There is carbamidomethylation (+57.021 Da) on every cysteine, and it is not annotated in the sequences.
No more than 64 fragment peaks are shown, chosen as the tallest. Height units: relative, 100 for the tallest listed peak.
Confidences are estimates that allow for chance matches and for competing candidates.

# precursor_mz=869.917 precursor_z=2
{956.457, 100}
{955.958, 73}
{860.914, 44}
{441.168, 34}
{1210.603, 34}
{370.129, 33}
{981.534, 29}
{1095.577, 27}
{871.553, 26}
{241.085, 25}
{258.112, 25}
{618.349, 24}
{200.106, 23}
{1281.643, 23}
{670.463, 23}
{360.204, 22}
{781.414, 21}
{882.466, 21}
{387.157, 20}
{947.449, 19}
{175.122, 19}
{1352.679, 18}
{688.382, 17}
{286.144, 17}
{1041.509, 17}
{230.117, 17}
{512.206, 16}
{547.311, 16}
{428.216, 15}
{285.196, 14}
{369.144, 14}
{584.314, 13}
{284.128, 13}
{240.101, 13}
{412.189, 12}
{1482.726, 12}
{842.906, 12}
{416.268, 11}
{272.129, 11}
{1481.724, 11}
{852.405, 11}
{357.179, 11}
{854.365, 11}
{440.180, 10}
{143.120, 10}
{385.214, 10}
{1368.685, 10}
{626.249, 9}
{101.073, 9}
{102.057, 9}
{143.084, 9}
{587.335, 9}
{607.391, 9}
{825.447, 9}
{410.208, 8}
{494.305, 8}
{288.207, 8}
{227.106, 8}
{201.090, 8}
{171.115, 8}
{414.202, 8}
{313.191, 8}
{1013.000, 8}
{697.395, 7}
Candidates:
1. QEEAADNISYAMQLR (99%)
PTMs: none | Monoisotopic mass: 1737.7992 Da | Share of listed intensity explained: 50% | Bonds covered: 12 of 14 | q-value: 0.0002 | Protein: DNA-binding response regulator (BTBSAS_60094, A0A1D2KG87)
Identified fragments: a1 at 101.073, immonium E at 102.057, internal AA at 143.084, y1 at 175.122, internal EA at 201.090, a2 at 230.117, b2-H2O at 240.101, b2-NH3 at 241.085, b2 at 258.112, internal EAA at 272.129, y2 at 288.207, b3-H2O at 369.144, b3-NH3 at 370.129, b3 at 387.157, internal ADNI at 414.202, y3 at 416.268, b4-H2O at 440.180, b4-NH3 at 441.168, b5-NH3 at 512.206, y4 at 547.311, y5 at 618.349, b6-H2O at 626.249, y6 at 781.414, b8-NH3 at 854.365, prec-H2O(2+) at 860.914, y8 at 981.534, y9 at 1095.577, y10 at 1210.603, y11 at 1281.643, y12 at 1352.679, y13 at 1481.724, y13 13C at 1482.726

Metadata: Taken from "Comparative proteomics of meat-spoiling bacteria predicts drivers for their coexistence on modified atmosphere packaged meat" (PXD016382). Sample conditions: material: bacterial cells; medium: meat simulation medium; time: exponential growth phase. Digestion: trypsin. MS/MS on Q Exactive HF-X, fragmentation by HCD.